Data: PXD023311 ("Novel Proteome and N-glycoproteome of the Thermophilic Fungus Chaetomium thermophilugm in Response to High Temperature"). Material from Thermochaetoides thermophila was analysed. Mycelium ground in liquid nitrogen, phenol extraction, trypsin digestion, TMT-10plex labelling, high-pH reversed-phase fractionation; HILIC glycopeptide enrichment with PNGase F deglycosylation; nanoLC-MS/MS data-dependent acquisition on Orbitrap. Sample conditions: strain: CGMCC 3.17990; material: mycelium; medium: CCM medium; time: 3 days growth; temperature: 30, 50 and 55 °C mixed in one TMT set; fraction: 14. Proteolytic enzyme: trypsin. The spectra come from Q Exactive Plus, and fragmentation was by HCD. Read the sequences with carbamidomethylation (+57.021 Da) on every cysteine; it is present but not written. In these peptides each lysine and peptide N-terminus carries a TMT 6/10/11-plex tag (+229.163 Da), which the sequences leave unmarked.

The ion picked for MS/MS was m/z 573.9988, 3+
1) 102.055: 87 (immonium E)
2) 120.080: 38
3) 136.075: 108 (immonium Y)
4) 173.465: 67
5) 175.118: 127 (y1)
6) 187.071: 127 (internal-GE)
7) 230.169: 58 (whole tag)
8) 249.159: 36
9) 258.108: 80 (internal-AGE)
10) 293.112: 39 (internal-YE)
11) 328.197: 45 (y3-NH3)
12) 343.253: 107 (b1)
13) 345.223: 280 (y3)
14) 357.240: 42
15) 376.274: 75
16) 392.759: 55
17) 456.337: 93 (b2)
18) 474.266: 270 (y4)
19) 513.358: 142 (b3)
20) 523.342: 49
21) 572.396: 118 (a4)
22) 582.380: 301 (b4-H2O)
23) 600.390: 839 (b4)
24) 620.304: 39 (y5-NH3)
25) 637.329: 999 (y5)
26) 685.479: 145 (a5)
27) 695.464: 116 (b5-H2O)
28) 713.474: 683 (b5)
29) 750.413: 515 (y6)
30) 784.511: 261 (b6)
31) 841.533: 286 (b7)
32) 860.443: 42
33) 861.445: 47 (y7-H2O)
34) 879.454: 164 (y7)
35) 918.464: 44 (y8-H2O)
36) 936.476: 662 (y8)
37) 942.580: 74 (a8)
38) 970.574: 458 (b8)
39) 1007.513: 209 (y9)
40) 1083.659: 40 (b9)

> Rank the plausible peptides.
1. ILGSLAGEIYEGLR (confident, 99%)

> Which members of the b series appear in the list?
b1, b2, b3, b4, b5, b6, b7, b8 and b9.

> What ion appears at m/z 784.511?
The ion at m/z 784.511 is b6, corresponding to the first 6 residues (ILGSLA), charge 1+.